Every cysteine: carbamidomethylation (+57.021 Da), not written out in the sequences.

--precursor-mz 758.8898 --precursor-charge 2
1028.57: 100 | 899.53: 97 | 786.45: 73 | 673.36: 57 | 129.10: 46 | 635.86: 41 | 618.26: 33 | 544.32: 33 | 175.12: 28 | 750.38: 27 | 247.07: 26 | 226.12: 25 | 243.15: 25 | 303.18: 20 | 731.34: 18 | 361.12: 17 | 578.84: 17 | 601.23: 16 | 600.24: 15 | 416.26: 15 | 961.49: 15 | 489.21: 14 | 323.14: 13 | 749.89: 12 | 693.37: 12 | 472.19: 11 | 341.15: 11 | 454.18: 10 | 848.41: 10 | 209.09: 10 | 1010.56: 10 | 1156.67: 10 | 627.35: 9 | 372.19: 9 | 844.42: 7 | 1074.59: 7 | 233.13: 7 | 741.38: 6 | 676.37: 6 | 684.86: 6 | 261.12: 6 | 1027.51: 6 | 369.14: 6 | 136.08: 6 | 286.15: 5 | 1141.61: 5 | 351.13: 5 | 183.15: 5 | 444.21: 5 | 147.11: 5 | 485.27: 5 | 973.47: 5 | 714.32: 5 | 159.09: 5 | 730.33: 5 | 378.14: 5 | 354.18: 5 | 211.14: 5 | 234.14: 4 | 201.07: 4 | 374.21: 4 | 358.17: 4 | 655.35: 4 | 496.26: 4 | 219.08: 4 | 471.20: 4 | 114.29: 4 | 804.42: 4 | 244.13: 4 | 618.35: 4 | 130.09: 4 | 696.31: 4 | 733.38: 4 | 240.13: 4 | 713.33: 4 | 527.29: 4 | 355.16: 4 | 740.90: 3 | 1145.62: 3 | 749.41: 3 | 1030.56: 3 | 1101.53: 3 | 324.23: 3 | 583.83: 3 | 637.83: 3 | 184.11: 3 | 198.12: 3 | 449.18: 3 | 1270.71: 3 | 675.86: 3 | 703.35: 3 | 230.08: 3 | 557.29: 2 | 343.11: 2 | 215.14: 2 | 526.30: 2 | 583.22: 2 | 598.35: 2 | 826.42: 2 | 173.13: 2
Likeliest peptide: [+42.0106]-GM[+15.9949]NEKIIELQQR
Est. probability: 0.70
Observed mass: 1515.765 Da
Matched peaks:
y1: 175.12
y2: 303.18
y4: 544.32
y5: 673.36
y6: 786.45
y7: 899.53
y9: 1156.67
y9++: 578.84
y10: 1270.71
y10++: 635.86
b2: 247.07
b3: 361.12
b5: 618.26
b6: 731.34
b7: 844.42
b8: 973.47
y2-NH3: 286.15
y4-NH3: 527.29
y5-H2O: 655.35
y10-NH3++: 627.35
b3-H2O: 343.11
b5-H2O: 600.24
b5-NH3: 601.23
b6-H2O: 713.33
b6-NH3: 714.32
a2: 219.08
precursor-H2O++: 749.89
precursor-NH3++: 750.38
internal NEK-H2O: 354.18
internal NEK: 372.19
internal NEKI: 485.27

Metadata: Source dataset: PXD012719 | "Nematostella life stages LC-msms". Organism of origin: Nematostella vectensis. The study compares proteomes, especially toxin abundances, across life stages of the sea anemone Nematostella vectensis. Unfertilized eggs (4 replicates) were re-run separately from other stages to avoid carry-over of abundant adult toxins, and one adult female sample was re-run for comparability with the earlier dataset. The digest was prepared with trypsin. Instrument = Q Exactive; fragmentation = HCD.